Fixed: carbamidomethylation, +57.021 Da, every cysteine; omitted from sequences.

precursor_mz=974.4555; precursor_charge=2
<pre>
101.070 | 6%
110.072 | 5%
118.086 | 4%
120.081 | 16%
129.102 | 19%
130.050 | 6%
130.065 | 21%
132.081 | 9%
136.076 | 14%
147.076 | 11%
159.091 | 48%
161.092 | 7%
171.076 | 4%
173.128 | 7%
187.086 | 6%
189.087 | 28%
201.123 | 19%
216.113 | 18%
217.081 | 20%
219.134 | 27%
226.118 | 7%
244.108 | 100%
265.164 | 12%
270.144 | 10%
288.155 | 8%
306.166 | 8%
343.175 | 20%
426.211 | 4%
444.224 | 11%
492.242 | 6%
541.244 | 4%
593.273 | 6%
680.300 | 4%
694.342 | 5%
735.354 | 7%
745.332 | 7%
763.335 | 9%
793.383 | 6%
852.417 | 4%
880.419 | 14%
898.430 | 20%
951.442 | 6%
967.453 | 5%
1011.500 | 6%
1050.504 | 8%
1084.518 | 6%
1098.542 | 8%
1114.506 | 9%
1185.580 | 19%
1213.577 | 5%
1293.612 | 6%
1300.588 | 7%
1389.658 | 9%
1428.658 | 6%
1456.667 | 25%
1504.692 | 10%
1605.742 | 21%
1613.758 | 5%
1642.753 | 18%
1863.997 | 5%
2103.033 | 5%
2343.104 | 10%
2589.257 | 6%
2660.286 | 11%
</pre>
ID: GWVTDGFSSLKDYWSTV
Estimated probability: 0.99
Modified residues: none | Precursor error: -4.4 ppm | Explained intensity: 68% | Backbone bonds with an ion: 12 of 16 | From protein: Apolipoprotein C-III (APOC3, P02656) | Protein positions: 61-77 | Observed mass: 1946.896 Da
Annotation: {"b2": 244.108, "W immonium": 159.091, "int ST": 189.087, "y2": 219.134, "b13": 1456.667, "y14": 1605.742, "b3": 343.175, "y7": 898.430, "int TD": 217.081, "y10": 1185.580, "y2-H2O": 201.123, "b14": 1642.753, "a2": 216.113, "F immonium": 120.081, "y7-H2O": 880.419, "Y immonium": 136.076, "b4": 444.224, "y13": 1504.692, "b7": 763.335, "y12": 1389.658, "y9": 1098.542, "y3-H2O": 288.155, "y3": 306.166, "int ST-CO": 161.092, "b7-H2O": 745.332, "y4": 492.242, "int KDYW": 593.273, "b12": 1293.612, "b5-H2O": 541.244, "y1": 118.086, "b4-H2O": 426.211, "int ST-H2O": 171.076}

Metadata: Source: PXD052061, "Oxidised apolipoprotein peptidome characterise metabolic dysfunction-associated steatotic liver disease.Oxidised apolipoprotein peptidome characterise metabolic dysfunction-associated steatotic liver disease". The sample comes from Homo sapiens. Sample conditions: material: serum. Which protease was used? None; the peptides were measured undigested. Source instrument: Q Exactive.